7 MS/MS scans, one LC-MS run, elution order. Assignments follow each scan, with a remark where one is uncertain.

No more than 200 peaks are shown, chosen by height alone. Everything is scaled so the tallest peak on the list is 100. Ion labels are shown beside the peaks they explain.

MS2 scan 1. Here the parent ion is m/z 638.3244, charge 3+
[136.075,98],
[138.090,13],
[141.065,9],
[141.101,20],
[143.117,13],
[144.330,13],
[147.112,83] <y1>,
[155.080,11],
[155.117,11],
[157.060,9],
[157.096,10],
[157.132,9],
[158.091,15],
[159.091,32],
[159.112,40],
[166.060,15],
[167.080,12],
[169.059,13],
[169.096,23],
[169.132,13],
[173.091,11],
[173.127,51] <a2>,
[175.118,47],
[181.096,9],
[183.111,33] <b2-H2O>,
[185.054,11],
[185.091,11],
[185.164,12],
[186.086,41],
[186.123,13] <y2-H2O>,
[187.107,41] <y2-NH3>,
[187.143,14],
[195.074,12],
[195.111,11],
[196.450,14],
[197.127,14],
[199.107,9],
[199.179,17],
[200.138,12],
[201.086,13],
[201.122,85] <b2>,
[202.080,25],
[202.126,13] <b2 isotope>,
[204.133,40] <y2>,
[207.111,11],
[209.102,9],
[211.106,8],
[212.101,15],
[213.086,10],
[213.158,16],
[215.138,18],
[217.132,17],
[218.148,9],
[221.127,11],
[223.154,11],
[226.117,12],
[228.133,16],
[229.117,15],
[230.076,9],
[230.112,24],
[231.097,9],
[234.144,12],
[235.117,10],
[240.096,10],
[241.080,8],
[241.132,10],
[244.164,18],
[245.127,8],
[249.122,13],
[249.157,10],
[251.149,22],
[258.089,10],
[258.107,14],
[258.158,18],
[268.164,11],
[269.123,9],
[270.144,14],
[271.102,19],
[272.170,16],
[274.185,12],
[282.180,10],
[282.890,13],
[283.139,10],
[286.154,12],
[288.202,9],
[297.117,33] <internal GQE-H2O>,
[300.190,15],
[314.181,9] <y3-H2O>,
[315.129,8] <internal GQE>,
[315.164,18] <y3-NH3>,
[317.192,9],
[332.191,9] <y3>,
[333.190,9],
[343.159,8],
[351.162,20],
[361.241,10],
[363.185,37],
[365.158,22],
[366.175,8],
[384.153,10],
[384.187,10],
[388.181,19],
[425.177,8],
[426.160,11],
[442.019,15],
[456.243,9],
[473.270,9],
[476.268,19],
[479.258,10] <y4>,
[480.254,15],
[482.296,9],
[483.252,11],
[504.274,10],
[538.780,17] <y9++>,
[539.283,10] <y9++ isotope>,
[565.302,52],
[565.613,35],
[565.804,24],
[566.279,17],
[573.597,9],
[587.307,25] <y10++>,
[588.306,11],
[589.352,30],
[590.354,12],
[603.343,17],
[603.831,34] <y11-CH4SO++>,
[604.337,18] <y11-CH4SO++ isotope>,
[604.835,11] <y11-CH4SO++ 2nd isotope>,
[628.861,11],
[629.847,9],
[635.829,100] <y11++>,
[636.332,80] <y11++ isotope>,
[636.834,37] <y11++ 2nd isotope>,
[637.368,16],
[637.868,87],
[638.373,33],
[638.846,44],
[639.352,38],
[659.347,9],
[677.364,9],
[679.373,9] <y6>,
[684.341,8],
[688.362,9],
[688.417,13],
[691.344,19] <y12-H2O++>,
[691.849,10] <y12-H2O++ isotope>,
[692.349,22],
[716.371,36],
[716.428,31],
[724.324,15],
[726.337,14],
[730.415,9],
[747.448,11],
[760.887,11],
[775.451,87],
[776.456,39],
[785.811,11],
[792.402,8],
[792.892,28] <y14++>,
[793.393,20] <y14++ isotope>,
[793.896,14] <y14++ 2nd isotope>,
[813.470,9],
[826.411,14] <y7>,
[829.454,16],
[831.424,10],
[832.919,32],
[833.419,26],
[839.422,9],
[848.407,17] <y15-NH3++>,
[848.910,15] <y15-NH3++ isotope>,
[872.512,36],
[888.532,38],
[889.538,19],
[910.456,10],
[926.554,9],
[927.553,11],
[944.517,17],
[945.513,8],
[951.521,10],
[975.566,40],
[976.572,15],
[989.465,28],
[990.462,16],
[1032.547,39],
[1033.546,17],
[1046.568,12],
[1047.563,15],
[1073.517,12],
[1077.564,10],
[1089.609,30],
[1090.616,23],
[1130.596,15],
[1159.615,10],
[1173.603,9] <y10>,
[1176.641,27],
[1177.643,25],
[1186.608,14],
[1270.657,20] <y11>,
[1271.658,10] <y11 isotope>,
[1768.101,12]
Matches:
1. VTQGQEPPHLM(ox)SLFQGK, probability 99%
Matched intensity: 25%

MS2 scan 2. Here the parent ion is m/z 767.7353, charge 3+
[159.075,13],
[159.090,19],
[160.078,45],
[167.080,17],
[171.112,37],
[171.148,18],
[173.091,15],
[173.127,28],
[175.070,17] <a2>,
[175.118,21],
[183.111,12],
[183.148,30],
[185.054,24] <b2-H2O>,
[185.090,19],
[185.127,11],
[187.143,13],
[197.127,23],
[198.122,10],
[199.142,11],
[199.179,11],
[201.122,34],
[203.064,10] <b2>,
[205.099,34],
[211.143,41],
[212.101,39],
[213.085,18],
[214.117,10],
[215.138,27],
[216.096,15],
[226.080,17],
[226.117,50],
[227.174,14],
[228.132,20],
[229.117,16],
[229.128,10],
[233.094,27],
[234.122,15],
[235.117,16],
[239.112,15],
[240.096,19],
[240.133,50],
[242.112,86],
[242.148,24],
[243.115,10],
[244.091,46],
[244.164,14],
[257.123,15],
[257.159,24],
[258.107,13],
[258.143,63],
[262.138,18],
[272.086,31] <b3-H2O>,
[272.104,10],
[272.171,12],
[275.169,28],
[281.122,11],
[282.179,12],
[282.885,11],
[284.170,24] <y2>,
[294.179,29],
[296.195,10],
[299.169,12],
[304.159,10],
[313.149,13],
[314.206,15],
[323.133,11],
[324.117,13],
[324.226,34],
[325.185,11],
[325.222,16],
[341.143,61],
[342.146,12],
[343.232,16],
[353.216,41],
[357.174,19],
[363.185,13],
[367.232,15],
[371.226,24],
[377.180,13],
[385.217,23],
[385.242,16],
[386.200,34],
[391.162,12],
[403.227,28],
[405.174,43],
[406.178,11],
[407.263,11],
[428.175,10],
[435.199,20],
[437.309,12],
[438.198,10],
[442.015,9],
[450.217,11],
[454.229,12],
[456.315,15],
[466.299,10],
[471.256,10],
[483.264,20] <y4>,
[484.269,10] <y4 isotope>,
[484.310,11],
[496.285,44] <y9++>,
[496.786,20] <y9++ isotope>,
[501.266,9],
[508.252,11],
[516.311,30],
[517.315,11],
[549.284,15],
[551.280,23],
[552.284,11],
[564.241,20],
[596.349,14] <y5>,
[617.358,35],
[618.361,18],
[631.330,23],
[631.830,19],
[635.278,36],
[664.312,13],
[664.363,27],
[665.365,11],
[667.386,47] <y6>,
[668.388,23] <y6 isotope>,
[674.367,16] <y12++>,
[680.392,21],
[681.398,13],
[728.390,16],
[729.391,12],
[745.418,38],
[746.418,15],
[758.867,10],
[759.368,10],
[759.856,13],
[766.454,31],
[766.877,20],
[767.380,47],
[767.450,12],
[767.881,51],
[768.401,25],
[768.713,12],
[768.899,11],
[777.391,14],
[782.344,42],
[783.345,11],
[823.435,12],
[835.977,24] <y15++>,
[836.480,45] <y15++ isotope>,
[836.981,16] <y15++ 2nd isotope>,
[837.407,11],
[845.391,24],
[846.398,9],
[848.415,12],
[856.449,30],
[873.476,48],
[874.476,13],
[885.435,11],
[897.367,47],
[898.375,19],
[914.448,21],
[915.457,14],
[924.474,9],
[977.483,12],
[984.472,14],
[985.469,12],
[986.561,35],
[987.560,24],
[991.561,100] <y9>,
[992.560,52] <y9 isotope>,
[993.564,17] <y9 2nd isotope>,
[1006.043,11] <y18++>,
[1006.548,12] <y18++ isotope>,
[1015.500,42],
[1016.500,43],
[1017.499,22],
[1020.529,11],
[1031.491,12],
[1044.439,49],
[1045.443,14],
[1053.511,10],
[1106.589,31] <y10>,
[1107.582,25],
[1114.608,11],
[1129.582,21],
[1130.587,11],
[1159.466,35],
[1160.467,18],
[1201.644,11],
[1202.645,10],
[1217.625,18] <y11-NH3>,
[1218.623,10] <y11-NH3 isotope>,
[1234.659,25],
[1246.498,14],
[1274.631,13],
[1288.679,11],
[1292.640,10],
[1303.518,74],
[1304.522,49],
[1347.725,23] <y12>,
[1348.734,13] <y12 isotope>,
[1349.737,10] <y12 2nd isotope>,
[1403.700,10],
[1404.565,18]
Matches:
1. DSSPNEPIILQDPQVALAQHK at M+1, probability 90%
Matched intensity: 16%

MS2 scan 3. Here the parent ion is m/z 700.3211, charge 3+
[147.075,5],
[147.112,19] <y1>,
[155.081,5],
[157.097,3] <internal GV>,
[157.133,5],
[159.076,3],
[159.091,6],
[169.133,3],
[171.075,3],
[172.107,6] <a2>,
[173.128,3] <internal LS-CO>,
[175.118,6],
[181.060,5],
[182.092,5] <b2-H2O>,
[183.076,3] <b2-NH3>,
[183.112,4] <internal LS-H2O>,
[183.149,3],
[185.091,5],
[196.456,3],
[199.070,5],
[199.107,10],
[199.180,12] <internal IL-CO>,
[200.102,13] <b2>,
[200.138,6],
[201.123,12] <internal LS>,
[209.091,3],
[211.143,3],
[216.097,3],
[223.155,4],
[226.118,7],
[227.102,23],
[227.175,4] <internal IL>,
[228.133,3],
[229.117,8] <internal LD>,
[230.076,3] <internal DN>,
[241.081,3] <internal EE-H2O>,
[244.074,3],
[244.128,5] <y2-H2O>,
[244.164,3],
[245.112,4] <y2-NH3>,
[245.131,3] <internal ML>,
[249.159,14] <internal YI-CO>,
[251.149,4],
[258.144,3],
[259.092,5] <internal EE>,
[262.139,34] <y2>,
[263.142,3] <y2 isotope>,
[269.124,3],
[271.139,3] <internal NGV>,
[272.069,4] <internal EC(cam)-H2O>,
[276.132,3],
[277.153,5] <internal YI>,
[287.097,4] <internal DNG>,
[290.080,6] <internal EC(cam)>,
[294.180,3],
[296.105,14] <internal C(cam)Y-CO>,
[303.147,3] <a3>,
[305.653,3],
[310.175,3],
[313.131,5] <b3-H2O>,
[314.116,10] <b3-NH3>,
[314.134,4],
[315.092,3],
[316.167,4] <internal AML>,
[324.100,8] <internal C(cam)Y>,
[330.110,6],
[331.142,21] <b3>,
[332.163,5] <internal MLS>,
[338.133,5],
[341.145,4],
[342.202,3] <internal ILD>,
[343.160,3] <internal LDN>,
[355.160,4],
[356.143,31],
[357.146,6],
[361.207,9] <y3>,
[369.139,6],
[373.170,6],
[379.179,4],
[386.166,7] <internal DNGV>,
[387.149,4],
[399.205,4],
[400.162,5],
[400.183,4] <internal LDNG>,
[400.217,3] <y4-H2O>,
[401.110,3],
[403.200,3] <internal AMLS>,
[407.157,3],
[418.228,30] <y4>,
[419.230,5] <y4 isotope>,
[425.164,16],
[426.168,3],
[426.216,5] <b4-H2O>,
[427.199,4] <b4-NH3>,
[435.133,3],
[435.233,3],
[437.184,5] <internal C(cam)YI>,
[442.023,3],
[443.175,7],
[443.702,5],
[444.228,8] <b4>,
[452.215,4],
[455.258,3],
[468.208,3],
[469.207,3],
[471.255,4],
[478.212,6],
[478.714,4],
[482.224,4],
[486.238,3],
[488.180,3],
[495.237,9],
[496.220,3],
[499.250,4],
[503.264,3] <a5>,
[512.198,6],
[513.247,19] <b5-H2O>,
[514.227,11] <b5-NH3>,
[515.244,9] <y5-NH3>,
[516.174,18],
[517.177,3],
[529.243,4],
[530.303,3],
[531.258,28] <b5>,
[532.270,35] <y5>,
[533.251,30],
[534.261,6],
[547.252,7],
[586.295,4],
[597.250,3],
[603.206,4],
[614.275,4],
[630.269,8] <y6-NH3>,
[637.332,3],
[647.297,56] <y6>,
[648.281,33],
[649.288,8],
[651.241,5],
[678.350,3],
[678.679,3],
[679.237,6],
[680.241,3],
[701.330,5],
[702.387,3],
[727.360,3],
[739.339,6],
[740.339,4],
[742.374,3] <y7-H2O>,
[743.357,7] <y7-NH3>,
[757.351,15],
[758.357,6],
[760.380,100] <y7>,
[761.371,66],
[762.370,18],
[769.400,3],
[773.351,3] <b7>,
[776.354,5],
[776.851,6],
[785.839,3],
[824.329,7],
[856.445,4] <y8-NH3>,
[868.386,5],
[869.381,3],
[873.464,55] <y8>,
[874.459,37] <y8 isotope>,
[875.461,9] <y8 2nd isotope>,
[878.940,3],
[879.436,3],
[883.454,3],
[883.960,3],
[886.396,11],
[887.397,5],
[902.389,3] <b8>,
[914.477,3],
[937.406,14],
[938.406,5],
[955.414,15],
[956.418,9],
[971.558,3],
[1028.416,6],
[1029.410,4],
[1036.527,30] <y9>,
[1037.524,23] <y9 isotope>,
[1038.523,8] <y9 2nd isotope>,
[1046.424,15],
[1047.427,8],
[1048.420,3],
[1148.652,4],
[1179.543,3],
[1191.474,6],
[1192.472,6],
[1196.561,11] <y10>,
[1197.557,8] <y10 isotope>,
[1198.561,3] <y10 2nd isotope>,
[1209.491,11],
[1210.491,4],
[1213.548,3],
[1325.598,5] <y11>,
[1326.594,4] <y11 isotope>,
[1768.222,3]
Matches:
1. QAMLSP(ox)EEC(cam)YILDNGVDK at M+1, probability 99%
Matched intensity: 51%

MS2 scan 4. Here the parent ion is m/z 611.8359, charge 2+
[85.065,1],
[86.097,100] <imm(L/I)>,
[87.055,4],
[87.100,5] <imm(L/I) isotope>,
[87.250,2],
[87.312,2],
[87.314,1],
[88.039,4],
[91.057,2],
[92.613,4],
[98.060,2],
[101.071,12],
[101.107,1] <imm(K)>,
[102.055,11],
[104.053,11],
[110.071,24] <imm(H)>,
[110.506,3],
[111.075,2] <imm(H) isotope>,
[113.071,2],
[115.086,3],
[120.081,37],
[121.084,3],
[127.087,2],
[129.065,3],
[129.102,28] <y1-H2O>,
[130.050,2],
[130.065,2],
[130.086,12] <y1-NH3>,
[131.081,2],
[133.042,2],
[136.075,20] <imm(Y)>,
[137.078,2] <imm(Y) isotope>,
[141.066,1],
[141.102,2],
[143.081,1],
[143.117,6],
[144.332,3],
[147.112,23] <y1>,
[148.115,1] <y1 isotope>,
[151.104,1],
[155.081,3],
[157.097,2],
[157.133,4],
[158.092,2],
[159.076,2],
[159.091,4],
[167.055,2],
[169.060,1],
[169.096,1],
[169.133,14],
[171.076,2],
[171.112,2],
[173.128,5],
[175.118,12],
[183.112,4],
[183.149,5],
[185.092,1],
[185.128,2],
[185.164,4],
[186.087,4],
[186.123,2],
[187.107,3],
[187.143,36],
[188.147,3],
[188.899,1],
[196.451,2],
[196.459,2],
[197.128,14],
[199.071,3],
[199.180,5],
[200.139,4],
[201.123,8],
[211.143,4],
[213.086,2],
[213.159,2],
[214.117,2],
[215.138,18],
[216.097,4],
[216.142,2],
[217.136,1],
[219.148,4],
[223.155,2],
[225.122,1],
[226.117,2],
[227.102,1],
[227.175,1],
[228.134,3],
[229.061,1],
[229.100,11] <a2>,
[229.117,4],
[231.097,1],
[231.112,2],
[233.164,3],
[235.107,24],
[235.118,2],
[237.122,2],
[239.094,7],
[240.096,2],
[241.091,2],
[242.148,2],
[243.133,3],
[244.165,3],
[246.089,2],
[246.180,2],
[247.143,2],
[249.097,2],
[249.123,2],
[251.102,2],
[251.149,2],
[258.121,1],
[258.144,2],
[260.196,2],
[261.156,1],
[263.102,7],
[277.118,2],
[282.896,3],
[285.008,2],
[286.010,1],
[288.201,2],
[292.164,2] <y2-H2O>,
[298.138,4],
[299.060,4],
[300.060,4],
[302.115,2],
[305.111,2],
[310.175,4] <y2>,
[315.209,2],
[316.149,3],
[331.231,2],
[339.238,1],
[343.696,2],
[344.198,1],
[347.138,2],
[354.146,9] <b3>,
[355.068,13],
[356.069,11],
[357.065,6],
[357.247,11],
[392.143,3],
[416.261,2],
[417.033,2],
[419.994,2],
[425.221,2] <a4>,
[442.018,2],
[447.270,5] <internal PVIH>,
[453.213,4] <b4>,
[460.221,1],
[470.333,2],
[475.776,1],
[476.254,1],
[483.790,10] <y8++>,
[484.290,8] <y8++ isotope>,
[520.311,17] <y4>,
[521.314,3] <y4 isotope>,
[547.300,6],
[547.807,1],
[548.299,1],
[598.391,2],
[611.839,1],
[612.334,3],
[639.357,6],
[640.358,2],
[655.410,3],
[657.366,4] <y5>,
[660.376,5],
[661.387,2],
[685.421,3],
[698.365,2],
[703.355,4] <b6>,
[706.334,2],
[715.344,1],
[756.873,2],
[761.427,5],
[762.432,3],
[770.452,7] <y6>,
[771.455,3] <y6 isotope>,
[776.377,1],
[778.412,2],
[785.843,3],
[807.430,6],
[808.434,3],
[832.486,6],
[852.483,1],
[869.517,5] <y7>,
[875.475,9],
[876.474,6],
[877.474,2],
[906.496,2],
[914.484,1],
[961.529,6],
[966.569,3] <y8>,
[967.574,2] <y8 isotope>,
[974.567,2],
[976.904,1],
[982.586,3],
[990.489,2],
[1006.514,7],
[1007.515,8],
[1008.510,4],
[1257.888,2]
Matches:
1. C(pyrocam)LPVIHPIYK, probability 75%

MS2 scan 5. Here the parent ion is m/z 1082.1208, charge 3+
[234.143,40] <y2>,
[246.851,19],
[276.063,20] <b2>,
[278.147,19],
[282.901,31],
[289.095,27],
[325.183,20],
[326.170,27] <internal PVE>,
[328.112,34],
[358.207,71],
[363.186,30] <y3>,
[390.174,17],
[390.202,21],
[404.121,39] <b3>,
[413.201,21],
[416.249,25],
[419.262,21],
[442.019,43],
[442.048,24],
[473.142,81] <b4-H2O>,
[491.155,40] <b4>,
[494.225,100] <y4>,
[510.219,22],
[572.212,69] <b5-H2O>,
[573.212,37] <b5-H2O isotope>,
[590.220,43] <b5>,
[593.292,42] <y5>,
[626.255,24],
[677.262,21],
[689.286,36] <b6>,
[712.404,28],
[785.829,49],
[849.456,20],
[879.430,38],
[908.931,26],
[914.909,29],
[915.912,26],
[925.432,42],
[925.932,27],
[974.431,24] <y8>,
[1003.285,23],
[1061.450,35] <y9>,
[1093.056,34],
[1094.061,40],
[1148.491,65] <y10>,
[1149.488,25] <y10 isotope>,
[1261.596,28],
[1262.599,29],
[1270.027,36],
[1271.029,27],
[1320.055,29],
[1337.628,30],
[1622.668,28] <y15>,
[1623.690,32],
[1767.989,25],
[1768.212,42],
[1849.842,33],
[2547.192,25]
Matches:
1. DC(cam)QSVVPVEM(ox)TAC(cam)QGSC(cam)GLSSSMYVMESK at M+1, probability 90%
2. DC(cam)QSVVP(ox)VEMTAC(cam)QGSC(cam)GLSSSMYVMESK at M+1, probability 5%
Matched intensity: 40%

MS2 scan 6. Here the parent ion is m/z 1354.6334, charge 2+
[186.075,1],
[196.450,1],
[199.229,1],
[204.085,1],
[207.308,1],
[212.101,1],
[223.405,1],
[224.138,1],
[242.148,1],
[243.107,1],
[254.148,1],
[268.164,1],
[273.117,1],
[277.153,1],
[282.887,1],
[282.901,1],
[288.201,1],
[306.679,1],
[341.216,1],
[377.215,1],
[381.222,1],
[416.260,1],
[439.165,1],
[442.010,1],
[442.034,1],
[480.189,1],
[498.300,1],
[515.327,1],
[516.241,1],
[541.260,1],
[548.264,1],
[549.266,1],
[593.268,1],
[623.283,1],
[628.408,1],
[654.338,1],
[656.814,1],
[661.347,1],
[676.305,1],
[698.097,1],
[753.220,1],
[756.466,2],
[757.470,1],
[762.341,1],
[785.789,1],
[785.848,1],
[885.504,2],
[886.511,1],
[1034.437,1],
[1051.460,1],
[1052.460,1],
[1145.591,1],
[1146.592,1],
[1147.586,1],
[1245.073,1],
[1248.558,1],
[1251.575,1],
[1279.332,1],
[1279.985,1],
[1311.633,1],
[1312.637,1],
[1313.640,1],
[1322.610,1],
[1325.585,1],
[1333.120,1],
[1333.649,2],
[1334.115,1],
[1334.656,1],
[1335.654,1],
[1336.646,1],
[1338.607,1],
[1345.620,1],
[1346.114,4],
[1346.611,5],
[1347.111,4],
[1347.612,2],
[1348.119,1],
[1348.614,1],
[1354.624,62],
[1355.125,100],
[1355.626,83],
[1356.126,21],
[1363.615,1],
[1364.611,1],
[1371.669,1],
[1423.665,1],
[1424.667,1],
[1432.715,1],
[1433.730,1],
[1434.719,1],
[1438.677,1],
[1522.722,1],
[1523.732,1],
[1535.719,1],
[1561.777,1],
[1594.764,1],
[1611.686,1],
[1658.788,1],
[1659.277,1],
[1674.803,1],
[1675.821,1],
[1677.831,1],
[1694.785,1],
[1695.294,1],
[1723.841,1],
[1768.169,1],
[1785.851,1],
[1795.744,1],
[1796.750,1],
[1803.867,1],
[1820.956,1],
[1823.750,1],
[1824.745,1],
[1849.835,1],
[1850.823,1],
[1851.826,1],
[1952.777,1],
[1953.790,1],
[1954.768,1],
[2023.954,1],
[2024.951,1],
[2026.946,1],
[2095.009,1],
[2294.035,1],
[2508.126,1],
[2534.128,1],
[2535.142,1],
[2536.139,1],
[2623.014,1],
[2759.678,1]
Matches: unassigned

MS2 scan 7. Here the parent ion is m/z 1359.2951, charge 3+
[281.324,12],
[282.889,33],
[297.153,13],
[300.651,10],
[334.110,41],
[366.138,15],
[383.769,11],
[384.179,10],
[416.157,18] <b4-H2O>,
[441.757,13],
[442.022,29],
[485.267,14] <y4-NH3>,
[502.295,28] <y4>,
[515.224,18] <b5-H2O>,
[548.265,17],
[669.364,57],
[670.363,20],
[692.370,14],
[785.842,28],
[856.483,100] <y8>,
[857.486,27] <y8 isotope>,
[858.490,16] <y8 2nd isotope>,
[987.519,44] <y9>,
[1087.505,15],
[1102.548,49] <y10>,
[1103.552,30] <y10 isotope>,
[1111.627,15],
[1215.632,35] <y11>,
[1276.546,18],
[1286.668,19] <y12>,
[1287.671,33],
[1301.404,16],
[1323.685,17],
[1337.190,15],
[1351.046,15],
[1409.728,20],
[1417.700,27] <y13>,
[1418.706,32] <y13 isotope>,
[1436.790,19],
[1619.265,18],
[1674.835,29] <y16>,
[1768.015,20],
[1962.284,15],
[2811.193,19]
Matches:
1. SMQSVGRGMDIFSGQMEGSMGN(deam)LSGIMALDMPSAVQNLK, probability 35%
2. SMQSVGRGMDIFSGQMEGSMGNLSGIMALDMPSAVQNLK at M+1, probability 15%
3. SMQSVGRGMDIFSGQ(deam)MEGSMGNLSGIMALDMPSAVQNLK, probability 10%

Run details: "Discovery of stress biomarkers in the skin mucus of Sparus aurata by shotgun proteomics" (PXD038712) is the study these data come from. The analysed material came from Sparus aurata. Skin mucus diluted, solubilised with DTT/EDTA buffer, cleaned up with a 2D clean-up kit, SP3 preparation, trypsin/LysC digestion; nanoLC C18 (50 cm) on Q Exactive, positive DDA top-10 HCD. Recorded for this sample: material: skin mucus; treatment: repeated net-handling. Cleavage enzyme: trypsin. The data come from Q Exactive.